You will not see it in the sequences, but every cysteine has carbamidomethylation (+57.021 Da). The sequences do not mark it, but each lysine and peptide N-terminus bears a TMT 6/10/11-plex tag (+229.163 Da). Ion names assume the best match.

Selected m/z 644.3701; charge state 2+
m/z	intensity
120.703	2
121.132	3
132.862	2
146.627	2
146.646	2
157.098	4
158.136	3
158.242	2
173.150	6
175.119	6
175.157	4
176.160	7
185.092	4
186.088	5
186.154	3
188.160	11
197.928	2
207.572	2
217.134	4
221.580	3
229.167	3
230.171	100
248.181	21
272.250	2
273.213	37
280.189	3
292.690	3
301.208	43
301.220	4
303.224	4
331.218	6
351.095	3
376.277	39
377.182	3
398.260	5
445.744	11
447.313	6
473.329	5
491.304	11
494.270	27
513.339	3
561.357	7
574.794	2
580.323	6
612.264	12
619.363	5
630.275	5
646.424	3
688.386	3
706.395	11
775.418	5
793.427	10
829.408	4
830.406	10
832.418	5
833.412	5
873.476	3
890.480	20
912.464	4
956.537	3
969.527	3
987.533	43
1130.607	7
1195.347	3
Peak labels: y1 = 376.277, y2 = 491.304, y3 = 619.363, y4 = 706.395, y5 = 793.427, y6 = 890.480, y6++ = 445.744, y7 = 987.533, y7++ = 494.270, b1 = 301.208, b2 = 398.260, b7 = 912.464, y4-H2O = 688.386, y5-H2O = 775.418, y7-H2O = 969.527, a1 = 273.213, int PS-CO = 157.098, int PS = 185.092, int PPSSQD = 612.264, intact tag = 230.171
Top hit: APPSSQDK, confident
PTMs: only the fixed ones
Error: +1.6 ppm
Share of listed intensity explained: 67%
Backbone bonds with an ion: 7 of 7
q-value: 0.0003
From protein: Polyadenylate-binding protein-interacting protein 1 (Paip1, Q8VE62)
Protein positions: 17-24
Residues whose order the peaks leave open: none

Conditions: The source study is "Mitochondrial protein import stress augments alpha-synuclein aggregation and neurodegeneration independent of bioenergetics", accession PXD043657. The sample material stems from Mus musculus. The sample: material: spinal cord, Triton X-100 insoluble fraction; extract: 0.5% Triton X-100 insoluble fraction. The protein sample was treated with trypsin for digestion. The data come from Orbitrap Fusion Lumos.